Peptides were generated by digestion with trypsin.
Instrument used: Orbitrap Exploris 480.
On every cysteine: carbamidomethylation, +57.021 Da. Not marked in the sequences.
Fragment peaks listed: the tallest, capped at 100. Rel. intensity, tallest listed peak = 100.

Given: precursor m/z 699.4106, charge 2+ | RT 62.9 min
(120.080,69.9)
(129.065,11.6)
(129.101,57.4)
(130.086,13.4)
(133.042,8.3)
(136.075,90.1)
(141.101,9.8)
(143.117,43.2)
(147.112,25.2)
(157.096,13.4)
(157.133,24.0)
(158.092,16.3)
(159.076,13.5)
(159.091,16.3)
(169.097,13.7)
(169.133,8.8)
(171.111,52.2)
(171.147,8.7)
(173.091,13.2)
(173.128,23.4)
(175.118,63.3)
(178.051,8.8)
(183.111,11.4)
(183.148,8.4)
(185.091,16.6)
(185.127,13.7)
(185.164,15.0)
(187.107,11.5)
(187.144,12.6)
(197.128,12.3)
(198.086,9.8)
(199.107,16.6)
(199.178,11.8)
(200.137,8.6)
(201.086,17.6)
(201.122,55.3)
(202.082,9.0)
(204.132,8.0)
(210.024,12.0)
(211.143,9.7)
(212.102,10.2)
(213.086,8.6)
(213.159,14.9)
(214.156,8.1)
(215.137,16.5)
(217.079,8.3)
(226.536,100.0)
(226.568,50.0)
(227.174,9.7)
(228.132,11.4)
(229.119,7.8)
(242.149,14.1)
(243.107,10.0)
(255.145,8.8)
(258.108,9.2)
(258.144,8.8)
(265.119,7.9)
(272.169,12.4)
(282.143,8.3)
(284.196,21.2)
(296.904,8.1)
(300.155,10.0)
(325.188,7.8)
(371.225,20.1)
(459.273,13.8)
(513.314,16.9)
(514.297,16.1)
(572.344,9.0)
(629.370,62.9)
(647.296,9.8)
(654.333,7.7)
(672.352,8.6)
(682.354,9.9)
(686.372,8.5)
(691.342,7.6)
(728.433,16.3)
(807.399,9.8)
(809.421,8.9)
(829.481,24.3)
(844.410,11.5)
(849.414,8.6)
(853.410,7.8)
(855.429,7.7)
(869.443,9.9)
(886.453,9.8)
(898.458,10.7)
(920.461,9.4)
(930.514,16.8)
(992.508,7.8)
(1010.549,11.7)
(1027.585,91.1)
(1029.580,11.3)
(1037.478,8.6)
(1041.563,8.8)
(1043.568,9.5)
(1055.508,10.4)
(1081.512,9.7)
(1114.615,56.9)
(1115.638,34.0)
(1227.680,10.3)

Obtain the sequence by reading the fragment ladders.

Neutral mass 1396.807 Da (precursor m/z 699.4106, 2+).

Series: y; read from: C-terminus; start: water plus a proton (19.018):
y1 175.118: +156.100 = R
y(n) 459.273: +284.155 = perhaps Q + R (order unknown)
y(n) 572.344: +113.071 = L/I
y(n) 629.370: +57.026 = G
y(n) 728.433: +99.063 = V
y(n) 829.481: +101.048 = T
y(n) 930.514: +101.033 = T
y(n) 1027.585: +97.071 = P
y(n) 1114.615: +87.030 = S
y(n) 1227.680: +113.065 = L/I
Step from the last y ion to MH+: 170.13 = a gap of unknown composition

b series, reading in from the N-terminus, initial value a proton (1.007):
b2 171.111: +170.104 = perhaps A + V, or G + L/I (order unknown)
b3 284.196: +113.085 = L/I
b4 371.225: +87.029 = S

These steps get as far as <gap 170.104>LSPTTVGL<gap 284.155>R, leaving the gaps open. Each L may be isoleucine.

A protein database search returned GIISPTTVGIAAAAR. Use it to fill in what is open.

GI weighs 170.106, for the gap of 170.104.
AAAA weighs 284.148, for the gap of 284.155.
Peptide mass: 1396.804 Da (calculated).

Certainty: 99%
Fragment matches: a2 143.117, y1-NH3 158.092, b2 171.111, y1 175.118, int GIA 242.149, int TVG 258.144, int PTT-H2O 282.143, b3 284.196, int PTT 300.155, b4 371.225, y5 459.273, y11++ 514.297, y6 572.344, y7 629.370, y8 728.433, y9 829.481, y10 930.514, y11-NH3 1010.549, y11 1027.585, y12 1114.615, y13 1227.680